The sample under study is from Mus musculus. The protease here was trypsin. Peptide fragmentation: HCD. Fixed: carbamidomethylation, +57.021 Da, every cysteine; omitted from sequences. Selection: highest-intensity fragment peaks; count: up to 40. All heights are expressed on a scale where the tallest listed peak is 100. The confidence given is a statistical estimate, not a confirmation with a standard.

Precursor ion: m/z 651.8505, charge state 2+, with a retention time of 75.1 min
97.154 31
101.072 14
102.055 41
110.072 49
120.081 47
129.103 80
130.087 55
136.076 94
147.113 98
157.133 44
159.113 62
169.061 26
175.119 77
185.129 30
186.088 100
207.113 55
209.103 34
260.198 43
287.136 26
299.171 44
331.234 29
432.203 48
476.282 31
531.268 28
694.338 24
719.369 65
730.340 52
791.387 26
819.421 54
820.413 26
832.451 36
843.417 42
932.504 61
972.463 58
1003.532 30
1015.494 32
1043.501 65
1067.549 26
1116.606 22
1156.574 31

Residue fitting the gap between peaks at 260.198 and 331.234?
The peaks are 71.036 apart, matching alanine (A) with residue mass 71.037.

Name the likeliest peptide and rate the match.
RDLSEELEALK (99%)

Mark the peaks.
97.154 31 unknown
101.072 14 unknown
102.055 41 imm(E)
110.072 49 unknown
120.081 47 unknown
129.103 80 y1-H2O
130.087 55 y1-NH3
136.076 94 unknown
147.113 98 y1
157.133 44 unknown
159.113 62 unknown
169.061 26 unknown
175.119 77 unknown
185.129 30 unknown
186.088 100 unknown
207.113 55 unknown
209.103 34 unknown
260.198 43 y2
287.136 26 unknown
299.171 44 unknown
331.234 29 y3
432.203 48 unknown
476.282 31 unknown
531.268 28 unknown
694.338 24 unknown
719.369 65 unknown
730.340 52 b6
791.387 26 unknown
819.421 54 unknown
820.413 26 unknown
832.451 36 unknown
843.417 42 b7
932.504 61 unknown
972.463 58 b8
1003.532 30 unknown
1015.494 32 unknown
1043.501 65 b9
1067.549 26 unknown
1116.606 22 unknown
1156.574 31 b10

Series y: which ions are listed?
y1, y2 and y3.